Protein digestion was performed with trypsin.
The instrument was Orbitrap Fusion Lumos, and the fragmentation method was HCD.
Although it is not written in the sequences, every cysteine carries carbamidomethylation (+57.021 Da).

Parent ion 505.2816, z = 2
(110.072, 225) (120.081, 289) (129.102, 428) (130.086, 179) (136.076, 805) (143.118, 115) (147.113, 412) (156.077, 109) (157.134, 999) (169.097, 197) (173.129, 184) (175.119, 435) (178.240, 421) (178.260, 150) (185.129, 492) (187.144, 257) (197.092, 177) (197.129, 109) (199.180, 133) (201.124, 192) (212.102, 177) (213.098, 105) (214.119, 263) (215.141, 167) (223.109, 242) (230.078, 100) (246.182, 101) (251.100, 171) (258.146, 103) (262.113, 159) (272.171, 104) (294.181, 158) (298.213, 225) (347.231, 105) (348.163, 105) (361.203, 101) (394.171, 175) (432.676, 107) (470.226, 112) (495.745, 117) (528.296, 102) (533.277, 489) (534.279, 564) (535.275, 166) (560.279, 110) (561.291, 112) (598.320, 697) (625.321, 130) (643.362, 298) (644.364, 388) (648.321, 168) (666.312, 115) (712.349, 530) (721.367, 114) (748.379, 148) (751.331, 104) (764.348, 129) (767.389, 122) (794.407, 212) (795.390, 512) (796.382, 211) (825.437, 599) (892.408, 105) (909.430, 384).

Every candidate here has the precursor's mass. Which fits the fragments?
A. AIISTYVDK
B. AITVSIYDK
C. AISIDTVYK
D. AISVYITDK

Option: A; peptide: AIISTYVDK.

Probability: 99%
Labelled peaks: 157.134 [a2]; 136.076 [immonium Y]; 825.437 [y7]; 712.349 [y6]; 185.129 [b2]; 129.102 [y1-H2O]; 147.113 [y1]; 298.213 [b3]; 130.086 [y1-NH3]; 625.321 [y5]; 348.163 [y6-NH3++]